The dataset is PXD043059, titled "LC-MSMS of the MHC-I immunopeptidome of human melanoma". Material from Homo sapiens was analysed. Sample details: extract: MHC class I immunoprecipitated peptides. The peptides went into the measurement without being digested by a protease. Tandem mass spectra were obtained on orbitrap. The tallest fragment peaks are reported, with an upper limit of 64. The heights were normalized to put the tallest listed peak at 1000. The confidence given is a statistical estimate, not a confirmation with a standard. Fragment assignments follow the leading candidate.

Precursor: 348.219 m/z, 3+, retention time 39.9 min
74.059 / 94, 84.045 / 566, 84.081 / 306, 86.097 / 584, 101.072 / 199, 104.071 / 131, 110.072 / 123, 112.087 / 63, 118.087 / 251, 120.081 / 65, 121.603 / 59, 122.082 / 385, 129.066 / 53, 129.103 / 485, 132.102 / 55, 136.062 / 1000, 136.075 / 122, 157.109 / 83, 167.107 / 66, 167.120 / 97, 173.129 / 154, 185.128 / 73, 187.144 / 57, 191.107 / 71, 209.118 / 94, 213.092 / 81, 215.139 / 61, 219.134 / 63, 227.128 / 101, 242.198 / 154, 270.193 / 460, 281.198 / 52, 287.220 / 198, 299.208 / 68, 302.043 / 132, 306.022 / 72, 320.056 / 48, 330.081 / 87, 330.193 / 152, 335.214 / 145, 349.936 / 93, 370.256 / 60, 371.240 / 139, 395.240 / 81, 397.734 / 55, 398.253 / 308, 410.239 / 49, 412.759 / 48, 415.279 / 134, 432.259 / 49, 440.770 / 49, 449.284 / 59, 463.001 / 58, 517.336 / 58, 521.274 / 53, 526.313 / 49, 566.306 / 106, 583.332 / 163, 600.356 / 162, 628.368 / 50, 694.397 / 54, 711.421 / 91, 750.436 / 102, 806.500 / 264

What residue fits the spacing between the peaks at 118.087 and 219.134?
Spacing 101.047 -> threonine (T), residue mass 101.048.

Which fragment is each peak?
y1 118.087 | y2 219.134 | y5 517.336 | b2 270.193 | b3 398.253 | b4 526.313 | b5 583.332 | b6 711.421 | b7++ 412.759 | y6-NH3 628.368 | b5-NH3 566.306 | b6-NH3 694.397 | b7-H2O 806.500 | a2 242.198 | a3 370.256 | internal GKI 299.208 | imm T 74.059 | imm Q-NH3 84.045 | imm K-NH3 84.081 | imm L/I 86.097 | imm Q 101.072 | imm R-NH3 112.087

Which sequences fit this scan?
1. RLQQGKITV (0.99)